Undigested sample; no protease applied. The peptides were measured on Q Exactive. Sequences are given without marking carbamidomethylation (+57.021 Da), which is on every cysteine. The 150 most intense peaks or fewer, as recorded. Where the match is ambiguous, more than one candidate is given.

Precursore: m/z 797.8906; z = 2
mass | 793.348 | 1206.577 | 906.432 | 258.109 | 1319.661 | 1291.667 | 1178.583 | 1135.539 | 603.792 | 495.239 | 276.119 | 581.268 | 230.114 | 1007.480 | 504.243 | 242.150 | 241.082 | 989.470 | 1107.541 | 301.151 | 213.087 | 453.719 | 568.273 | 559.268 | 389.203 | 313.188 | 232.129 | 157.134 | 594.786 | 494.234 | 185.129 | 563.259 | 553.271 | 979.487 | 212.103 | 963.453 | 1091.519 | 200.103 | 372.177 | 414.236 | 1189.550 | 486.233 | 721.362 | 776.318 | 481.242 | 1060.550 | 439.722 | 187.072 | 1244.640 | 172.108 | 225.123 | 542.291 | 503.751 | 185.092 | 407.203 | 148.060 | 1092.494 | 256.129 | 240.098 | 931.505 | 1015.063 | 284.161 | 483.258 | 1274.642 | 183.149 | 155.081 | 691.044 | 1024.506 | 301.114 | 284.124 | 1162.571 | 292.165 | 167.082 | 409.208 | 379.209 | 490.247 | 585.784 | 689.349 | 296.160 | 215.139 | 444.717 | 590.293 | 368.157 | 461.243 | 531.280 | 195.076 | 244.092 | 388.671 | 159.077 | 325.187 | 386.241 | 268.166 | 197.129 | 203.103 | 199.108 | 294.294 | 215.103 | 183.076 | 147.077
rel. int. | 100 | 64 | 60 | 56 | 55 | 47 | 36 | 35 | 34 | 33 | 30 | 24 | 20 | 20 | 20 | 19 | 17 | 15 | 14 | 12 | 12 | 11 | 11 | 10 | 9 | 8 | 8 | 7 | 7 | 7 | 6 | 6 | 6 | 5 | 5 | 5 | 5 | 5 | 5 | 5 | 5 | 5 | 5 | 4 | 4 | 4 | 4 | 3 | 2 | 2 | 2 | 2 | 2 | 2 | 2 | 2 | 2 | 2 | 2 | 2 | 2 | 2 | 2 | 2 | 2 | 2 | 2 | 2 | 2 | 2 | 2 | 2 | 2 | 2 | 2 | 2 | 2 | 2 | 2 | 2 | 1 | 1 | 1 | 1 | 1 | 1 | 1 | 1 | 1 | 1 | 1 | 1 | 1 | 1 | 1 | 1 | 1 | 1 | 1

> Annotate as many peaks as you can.
148.060 y1+; 276.119 y2+; 389.203 y3+; 689.349 y6+; 407.203 b3+; 494.234 b4+; 581.268 b5+; 793.348 b7+; 906.432 b8+; 453.719 b8++; 1007.480 b9+; 504.243 b9++; 1135.539 b10+; 568.273 b10++; 1206.577 b11+; 603.792 b11++; 1319.661 b12+; 258.109 y2-H2O+; 372.177 y3-NH3+; 563.259 b5-H2O+; 776.318 b7-NH3+; 444.717 b8-H2O++; 989.470 b9-H2O+; 495.239 b9-H2O++; 559.268 b10-H2O++; 1189.550 b11-NH3+; 594.786 b11-H2O++; 379.209 a3+; 553.271 a5+; 979.487 a9+; 1107.541 a10+; 1178.583 a11+; 1291.667 a12+; 157.134 internal AL-CO; 167.082 internal SP-H2O; 172.108 internal QA-CO; 185.092 internal SP; 185.129 internal AL; 197.129 internal IT-H2O; 200.103 internal QA; 212.103 internal TQ-H2O; 213.087 internal PD; 215.139 internal IT; 230.114 internal TQ; 242.150 internal LQ; 301.151 internal TQA; 313.188 internal QAL; 414.236 internal ITQA

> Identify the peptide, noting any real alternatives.
- RSYSSPDITQALQE (99%)

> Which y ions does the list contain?
y1, y2, y3 and y6.

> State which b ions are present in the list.
b3, b4, b5, b7, b8, b9, b10, b11 and b12.